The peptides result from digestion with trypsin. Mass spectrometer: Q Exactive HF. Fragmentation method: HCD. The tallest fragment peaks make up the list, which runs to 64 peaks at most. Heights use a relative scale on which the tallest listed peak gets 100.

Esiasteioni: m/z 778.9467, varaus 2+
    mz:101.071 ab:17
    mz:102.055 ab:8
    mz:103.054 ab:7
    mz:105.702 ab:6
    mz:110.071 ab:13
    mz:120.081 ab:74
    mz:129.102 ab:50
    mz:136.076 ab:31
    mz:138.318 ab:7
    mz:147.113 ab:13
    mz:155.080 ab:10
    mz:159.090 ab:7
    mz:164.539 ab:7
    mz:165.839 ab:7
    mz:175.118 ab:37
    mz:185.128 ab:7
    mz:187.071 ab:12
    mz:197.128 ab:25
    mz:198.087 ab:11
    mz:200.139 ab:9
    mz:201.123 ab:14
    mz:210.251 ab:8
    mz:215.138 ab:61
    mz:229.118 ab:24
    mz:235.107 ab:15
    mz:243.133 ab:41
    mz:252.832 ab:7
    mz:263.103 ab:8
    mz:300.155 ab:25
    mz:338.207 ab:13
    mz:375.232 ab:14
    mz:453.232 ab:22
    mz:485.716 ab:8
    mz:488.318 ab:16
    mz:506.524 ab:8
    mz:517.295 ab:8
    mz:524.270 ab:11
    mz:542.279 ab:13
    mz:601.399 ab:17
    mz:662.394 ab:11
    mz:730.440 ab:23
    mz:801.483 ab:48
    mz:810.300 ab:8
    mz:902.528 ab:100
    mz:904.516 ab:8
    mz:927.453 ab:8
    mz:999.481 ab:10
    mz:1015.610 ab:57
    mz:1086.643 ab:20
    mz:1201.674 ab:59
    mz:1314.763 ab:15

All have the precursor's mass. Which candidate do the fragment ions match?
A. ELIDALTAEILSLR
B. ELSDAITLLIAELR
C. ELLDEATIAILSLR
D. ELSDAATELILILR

Which one? A, ELIDALTAEILSLR.

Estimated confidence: high
Identified fragments: y8 (902.528); a2 (215.138); y11 (1201.674); y9 (1015.610); y7 (801.483); b2 (243.133); y1 (175.118); internal IDA (300.155); internal ID (229.118); y6 (730.440); b4-H2O (453.232); y10 (1086.643); y5 (601.399); y4 (488.318); y12 (1314.763); internal LS (201.123); y3 (375.232); b5 (542.279); b3-H2O (338.207); internal DA (187.071); b5-H2O (524.270); a1 (102.055); internal AL (185.128)